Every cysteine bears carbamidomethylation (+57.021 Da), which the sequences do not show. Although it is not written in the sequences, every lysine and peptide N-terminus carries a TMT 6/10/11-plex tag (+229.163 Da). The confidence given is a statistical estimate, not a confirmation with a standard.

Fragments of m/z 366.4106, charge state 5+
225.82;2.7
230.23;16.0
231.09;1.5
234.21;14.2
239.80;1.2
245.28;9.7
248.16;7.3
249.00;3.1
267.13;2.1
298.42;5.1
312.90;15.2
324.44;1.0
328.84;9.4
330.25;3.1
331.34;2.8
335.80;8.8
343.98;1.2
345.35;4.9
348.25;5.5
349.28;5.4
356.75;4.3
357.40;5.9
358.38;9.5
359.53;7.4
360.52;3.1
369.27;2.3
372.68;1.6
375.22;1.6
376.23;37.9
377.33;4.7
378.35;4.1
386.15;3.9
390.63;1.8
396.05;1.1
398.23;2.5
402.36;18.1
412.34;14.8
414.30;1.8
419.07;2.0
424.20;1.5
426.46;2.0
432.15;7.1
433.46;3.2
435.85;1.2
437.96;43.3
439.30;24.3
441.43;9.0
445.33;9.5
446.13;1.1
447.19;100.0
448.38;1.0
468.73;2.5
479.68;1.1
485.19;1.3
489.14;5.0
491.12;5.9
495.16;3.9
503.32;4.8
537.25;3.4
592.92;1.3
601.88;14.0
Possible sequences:
  QHEAQLHEHIK [firm]
Calculated mass: 1827.0157 Da; Matched intensity: 57%; Bonds covered: 6 of 10; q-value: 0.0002; From protein: Histone deacetylase 4 (Hdac4, Q6NZM9); Stretches of unproven order: Q1-H2, A4-Q5, L6-E8
Marked peaks:
- y2++, 245.28
- b3++, 312.90
- b1 or y1-H2O, 358.38
- y1, 376.23
- y1 M+1, 377.33
- y8+++, 402.36
- b5++, 412.34
- y5-H2O++, 437.96
- y9+++, 445.33
- y5++ or b9+++, 447.19
- b2, 495.16
- b8++, 601.88

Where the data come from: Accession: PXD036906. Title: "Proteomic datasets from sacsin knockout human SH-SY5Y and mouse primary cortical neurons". The sample derives from Mus musculus. The proteins had been digested by trypsin. The technique used to fragment the peptides was CID. Fragment masses are of low resolution, good to about 0.5 m/z.